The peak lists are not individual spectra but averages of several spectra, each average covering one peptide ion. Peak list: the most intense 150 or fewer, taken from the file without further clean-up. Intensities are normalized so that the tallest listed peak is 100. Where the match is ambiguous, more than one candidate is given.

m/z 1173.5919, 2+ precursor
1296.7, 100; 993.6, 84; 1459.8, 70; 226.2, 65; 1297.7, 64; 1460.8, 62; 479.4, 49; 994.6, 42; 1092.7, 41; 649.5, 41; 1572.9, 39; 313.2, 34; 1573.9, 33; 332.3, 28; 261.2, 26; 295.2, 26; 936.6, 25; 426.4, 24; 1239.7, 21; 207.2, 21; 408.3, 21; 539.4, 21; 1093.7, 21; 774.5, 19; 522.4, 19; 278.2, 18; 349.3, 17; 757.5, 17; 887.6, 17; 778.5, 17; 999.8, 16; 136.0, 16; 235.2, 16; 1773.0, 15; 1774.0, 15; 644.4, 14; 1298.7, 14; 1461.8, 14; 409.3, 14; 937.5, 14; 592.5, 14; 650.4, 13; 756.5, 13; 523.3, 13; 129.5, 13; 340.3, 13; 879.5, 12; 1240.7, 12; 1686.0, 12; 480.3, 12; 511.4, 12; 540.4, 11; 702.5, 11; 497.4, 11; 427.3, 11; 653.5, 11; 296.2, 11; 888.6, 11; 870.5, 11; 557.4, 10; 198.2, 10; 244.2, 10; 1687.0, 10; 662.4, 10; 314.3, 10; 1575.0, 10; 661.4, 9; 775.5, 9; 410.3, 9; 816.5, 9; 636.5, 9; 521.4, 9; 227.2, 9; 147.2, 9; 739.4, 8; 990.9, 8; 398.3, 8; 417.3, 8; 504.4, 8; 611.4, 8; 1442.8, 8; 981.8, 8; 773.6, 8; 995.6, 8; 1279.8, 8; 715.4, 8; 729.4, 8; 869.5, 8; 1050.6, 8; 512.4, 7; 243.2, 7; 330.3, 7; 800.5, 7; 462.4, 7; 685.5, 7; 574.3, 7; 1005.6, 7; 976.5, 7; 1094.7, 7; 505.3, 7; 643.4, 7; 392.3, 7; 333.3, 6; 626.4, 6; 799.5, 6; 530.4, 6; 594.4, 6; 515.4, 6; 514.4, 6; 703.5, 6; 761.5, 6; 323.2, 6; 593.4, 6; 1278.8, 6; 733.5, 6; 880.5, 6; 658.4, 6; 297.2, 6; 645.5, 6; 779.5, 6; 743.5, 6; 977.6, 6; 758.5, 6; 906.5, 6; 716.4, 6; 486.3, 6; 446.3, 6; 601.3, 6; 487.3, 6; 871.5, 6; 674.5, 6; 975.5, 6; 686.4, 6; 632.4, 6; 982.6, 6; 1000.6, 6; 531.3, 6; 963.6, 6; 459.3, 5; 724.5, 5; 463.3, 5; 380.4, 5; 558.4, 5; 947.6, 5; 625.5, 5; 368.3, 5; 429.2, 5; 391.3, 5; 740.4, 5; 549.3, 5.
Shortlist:
- AYNPQSLLYGFVGGTEGLFANK (99%)
PTMs: none | Formula: C109H160N26O32 | Calculated monoisotopic mass: 2345.1692 Da | Share of listed intensity explained: 61% | Bonds covered: 20 of 21 | Order not fixed by the main ion series: A1-Y2
Interpreted peaks:
* 136.0 = Y immonium
* 147.2 = y1
* 207.2 = a2
* 235.2 = b2
* 243.2 = y2-H2O
* 244.2 = y2-NH3
* 261.2 = y2
* 332.3 = y3
* 349.3 = b3
* 429.2 = b4-NH3
* 446.3 = b4
* 462.4 = y4-NH3
* 479.4 = y4
* 480.3 = y4 M+1
* 557.4 = b5-NH3
* 574.3 = b5
* 592.5 = y5
* 593.4 = y5 M+1
* 632.4 = y6-NH3
* 643.4 = b6-H2O
* 644.4 = b6-NH3
* 645.5 = b6-NH3 M+1
* 649.5 = y6
* 650.4 = y6 M+1
* 661.4 = b6
* 756.5 = b7-H2O
* 757.5 = b7-NH3
* 758.5 = b7-NH3 M+1
* 761.5 = y7-NH3
* 774.5 = b7
* 775.5 = b7 M+1
* 778.5 = y7
* 779.5 = y7 M+1
* 869.5 = b8-H2O
* 870.5 = b8-NH3
* 871.5 = b8-NH3 M+1
* 879.5 = y8
* 880.5 = y8 M+1
* 887.6 = b8
* 888.6 = b8 M+1
* 936.6 = y9
* 937.5 = y9 M+1
* 975.5 = y10-H2O
* 976.5 = y10-NH3
* 993.6 = y10
* 994.6 = y10 M+1
* 999.8 = y19^2
* 1050.6 = b9
* 1092.7 = y11
* 1093.7 = y11 M+1
* 1239.7 = y12
* 1240.7 = y12 M+1
* 1278.8 = y13-H2O
* 1279.8 = y13-NH3
* 1296.7 = y13
* 1297.7 = y13 M+1
* 1442.8 = y14-NH3
* 1459.8 = y14
* 1460.8 = y14 M+1
* 1572.9 = y15
* 1573.9 = y15 M+1
* 1686.0 = y16
* 1687.0 = y16 M+1
* 1773.0 = y17
* 1774.0 = y17 M+1

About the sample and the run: Derived from Zea mays. Note that fragmentation was by HCD. Fragment tolerance: 0.5 m/z.